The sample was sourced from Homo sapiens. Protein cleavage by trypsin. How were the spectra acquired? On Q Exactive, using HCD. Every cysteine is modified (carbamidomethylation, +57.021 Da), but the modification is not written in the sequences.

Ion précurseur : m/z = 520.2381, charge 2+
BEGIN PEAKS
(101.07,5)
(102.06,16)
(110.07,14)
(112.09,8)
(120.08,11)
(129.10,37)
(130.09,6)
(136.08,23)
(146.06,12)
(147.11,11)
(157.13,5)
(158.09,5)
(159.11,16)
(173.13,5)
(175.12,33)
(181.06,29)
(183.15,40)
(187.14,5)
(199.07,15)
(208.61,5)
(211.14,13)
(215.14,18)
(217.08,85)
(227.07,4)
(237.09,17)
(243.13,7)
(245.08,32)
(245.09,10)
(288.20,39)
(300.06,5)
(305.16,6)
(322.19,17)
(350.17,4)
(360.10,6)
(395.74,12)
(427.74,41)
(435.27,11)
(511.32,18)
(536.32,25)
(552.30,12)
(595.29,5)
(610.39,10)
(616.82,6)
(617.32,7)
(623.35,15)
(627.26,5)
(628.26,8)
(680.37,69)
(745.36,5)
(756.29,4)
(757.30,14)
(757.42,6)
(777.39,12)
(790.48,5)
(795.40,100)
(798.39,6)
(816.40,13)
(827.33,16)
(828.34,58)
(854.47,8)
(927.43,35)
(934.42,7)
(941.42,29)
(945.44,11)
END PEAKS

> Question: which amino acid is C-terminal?
Arginine (R)

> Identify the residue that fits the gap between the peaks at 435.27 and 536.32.
Gap of 101.05 observed, consistent with residue mass 101.05 for threonine (T).

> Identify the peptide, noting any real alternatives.
DEDGSTLFR (prob. 99%)

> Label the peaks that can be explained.
imm. E = 102.06; imm. R-17 = 112.09; imm. F = 120.08; y1-17 = 158.09; y1 = 175.12; a2 = 217.08; b2-18 = 227.07; b2 = 245.08; y2-17 = 305.16; y2 = 322.19; b3 = 360.10; y3 = 435.27; y4 = 536.32; y5 = 623.35; y6 = 680.37; y7-18 = 777.39; y7 = 795.40

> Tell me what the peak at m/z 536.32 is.
The signal at m/z 536.32 is annotated y4: the last 4 residues (TLFR), charge 1+.

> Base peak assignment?
mz=795.40; ion=y7; description=the last 7 residues (DGSTLFR), charge 1+

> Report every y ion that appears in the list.
y1, y2, y3, y4, y5, y6 and y7.